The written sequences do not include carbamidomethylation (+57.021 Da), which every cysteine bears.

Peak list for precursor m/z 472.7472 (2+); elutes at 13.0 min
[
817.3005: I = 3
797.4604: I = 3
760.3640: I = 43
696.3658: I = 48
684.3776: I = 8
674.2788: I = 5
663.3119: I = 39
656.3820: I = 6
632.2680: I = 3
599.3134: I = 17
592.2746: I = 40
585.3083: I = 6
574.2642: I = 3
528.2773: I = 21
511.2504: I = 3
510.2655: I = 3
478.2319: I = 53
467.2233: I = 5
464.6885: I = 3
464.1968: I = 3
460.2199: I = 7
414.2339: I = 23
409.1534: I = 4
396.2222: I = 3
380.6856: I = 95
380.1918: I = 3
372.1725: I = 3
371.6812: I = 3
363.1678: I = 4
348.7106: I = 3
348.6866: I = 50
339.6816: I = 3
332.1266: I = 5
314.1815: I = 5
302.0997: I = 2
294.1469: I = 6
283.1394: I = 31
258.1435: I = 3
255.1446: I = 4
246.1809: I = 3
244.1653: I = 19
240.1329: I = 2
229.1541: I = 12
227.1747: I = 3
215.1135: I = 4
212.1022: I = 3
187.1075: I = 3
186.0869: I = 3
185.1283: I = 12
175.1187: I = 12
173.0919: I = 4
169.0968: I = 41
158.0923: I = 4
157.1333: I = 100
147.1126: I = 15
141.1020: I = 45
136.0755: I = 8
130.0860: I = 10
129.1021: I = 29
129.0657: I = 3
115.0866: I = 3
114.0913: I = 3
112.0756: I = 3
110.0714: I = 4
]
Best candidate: AIPANPSM[Oxidation]K, probability 99%
Mods: oxidation on M8
Formula: C40H69N11O13S
Bond coverage: 6 of 8
Residues the ladder does not order: A1-I2, P6-S7
Fragment matches: a2 (157.1333); y7++ (380.6856); y4 (478.2319); y7-CH4SO++ (348.6866); y7-CH4SO (696.3658); PA-CO internal (141.1020); y7 (760.3640); PA internal (169.0968); y5 (592.2746); y6 (663.3119); PAN internal (283.1394); y1-H2O (129.1021); y4-CH4SO (414.2339); y5-CH4SO (528.2773); y6-CH4SO (599.3134); y1 (147.1126); b2 (185.1283); y1-NH3 (130.0860); y4-H2O (460.2199); y2 (294.1469); PANPS internal (467.2233); PSM[Oxidation] internal (332.1266); AN-CO internal (158.0923); y3-H2O (363.1678); PANP internal (380.1918); y7-H2O++ (371.6812); y7-NH3++ (372.1725); IPAN internal (396.2222); NP internal (212.1022); y5-H2O (574.2642); AN internal (186.0869)

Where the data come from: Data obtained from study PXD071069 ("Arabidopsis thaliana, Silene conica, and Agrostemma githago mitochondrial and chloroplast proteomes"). Conditions of this sample: organism: Arabidopsis thaliana; strain: Col-0; material: purified chloroplasts from rosette leaves; time: about 9 weeks after sowing; medium: potting mix, short day (10 h light); extract: PreOmics iST lysis, S-trap tryptic digest. Proteins were subjected to digestion with trypsin. MS/MS on Q Exactive HF, fragmentation by HCD.